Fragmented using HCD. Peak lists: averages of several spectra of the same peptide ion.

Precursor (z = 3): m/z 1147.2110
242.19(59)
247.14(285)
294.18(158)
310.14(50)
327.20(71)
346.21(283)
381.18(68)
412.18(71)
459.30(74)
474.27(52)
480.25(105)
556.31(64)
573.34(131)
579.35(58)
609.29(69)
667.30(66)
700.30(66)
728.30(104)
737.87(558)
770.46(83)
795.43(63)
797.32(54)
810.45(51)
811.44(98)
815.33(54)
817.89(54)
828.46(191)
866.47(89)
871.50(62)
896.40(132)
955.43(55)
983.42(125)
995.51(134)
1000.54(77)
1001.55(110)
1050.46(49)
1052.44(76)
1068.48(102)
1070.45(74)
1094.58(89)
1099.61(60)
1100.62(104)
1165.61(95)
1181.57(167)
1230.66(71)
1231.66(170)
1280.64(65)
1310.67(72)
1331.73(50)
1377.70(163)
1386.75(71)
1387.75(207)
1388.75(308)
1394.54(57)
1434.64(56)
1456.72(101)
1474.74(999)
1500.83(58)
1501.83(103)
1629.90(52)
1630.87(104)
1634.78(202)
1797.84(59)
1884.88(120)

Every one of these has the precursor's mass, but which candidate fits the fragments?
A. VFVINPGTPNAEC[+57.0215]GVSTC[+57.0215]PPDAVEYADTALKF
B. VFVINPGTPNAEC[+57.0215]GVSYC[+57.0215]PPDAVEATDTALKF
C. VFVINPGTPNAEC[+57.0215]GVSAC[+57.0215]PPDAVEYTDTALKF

Option B: VFVINPGTPNAEC[+57.0215]GVSYC[+57.0215]PPDAVEATDTALKF.

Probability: 99%
Assignments: 1474.74 y14; 737.87 y14^2; 247.14 b2; 346.21 b3; 1634.78 y15; 828.46 b8; 1377.70 y13; 294.18 y2; 995.51 y9; 573.34 b5; 1884.88 y17; 480.25 PPDAV internal; 811.44 b8-NH3; 1165.61 y11; 1094.58 y10; 866.47 y8; 459.30 b4; 412.18 PNAE internal; 327.20 VIN internal; 609.29 PPDAVE internal; 381.18 PPDA internal; 1280.64 y12; 556.31 b5-NH3; 795.43 y7; 1797.84 y16; 242.19 LK internal; 579.35 y5; 817.89 y15^2; 474.27 FVIN internal; 810.45 b8-H2O; 310.14 PPD internal